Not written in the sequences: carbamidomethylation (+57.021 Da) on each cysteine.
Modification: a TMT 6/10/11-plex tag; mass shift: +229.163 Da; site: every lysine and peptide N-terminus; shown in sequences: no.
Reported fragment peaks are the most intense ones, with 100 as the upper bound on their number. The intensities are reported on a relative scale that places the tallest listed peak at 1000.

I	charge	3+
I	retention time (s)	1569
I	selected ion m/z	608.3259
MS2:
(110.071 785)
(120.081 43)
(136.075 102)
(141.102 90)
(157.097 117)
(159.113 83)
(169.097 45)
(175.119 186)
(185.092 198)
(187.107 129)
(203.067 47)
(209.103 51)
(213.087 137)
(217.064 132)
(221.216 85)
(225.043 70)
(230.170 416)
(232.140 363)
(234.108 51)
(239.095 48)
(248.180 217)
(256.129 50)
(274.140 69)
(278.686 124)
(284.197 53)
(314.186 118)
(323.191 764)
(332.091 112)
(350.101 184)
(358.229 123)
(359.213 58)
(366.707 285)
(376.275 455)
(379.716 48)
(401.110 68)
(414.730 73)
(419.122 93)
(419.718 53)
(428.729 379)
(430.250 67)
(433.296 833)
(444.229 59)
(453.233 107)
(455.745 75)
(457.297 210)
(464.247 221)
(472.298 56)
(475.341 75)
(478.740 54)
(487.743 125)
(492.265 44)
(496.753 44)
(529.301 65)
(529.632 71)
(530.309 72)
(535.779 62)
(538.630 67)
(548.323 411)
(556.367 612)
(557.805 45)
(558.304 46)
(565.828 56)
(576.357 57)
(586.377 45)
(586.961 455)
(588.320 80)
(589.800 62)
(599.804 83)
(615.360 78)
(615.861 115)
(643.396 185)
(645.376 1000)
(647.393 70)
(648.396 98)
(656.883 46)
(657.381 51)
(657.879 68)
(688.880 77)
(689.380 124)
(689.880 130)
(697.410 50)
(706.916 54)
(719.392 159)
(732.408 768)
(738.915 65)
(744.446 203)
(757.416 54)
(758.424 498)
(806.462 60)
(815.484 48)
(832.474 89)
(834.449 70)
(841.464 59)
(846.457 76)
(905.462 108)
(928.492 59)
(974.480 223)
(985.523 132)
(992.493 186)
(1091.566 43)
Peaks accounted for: 157.10 internal SP-CO, 159.11 internal VS-CO, 169.10 internal VS-H2O, 185.09 internal SP, 187.11 internal VS, 203.07 internal SD, 213.09 internal PD, 230.17 tag ion, 256.13 internal SVS-H2O, 274.14 internal SVS, 314.19 y4-H2O++, 323.19 y4++, 332.09 internal SDM[Oxidation]-H2O, 350.10 internal SDM[Oxidation], 358.23 b1+, 366.71 y5++, 376.28 y1+, 433.30 y2+, 457.30 b2+, 530.31 y3-H2O+, 548.32 y3+, 556.37 b3+, 643.40 b4+, 645.38 y4+, 732.41 y5+, 758.42 b5+, 841.46 b6-CH4SO+, 905.46 b6+, 928.49 b7-CH4SO+, 974.48 b7-H2O+, 992.49 b7+, 1091.57 b8+
Sequence: QVVSDM[Oxidation]SVSPDGK (prob. 0.99)
Modified residues: oxidation on M6 | Elemental formula: C71[13C]8H133N17[15N]2O27S | Precursor error: +0.6 ppm | Backbone bonds with an ion: 12 of 12 | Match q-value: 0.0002 | Precursor neutral mass: 1821.956 Da

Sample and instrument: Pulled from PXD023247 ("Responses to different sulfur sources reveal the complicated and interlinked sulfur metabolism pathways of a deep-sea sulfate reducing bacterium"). The sample is from Oceanidesulfovibrio marinus. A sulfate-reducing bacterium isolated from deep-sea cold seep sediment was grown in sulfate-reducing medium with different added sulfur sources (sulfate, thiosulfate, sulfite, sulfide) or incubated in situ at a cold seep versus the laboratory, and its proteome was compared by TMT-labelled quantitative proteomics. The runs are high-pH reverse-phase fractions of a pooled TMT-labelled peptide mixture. Experimental condition: run type: fraction series; strain: CS1; material: cells. The digesting enzyme was trypsin. The spectra come from Q Exactive Plus, and fragmentation was by HCD.